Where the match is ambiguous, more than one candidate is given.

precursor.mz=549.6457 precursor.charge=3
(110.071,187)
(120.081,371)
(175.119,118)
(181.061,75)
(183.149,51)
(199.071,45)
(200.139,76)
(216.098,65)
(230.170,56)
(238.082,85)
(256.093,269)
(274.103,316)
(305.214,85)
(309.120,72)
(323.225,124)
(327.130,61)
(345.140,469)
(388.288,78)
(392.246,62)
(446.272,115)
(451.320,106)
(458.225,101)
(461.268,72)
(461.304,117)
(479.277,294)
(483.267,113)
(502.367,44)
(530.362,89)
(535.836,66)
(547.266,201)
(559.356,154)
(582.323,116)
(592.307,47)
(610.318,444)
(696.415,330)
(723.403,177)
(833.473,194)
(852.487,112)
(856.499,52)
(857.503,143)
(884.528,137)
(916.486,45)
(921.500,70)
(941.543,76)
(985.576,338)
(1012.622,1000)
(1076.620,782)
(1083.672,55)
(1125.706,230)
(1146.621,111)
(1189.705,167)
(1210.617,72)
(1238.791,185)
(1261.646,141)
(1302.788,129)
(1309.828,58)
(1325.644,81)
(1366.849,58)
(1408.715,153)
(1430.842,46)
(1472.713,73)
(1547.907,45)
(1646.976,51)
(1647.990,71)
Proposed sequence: [+42.0106]-SSGALLPK[+304.2071]PQM[+15.9949]R [99%]
PTMs: acetylation on the N-terminus, a TMTpro tag on K8 and oxidation on M11; Mass error: +0.4 ppm; Intensity explained: 45%; Cleavages seen: 7 of 11; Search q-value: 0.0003; Residues whose order the peaks leave open: S1-S2, P7-K8, P9-M11
Peak identities: 175.12 is y_1, 199.07 is b_2-H2O, 216.10 is SGA internal, 256.09 is b_3-H2O, 274.10 is b_3, 305.21 is intact tag, 327.13 is b_4-H2O, 345.14 is b_4, 458.23 is b_5, 483.27 is y_4-CH4SO, 547.27 is y_4, 1012.62 is y_6-CH4SO, 1076.62 is y_6, 1125.71 is y_7-CH4SO, 1189.71 is y_7, 1238.79 is y_8-CH4SO, 1302.79 is y_8, 1309.83 is y_9-CH4SO, 1366.85 is y_10-CH4SO, 1430.84 is y_10
Apparently also in the isolation window: [+304.2071]-SSMLFDTM[+15.9949]QHHLALSR (4+), giving 446.27 is y_4, 479.28 is b_2, 559.36 is y_5, 610.32 is b_3, 696.42 is y_6, 723.40 is b_4, 833.47 is y_7

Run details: The sample analysed here came from Rattus norvegicus. The sample: material: hippocampus; time: young adult (8 weeks old at start); tmt mix: ethanol gavage and water gavage rats; fraction: 8. Proteins were cut into peptides with trypsin. Which instrument? Q Exactive HF.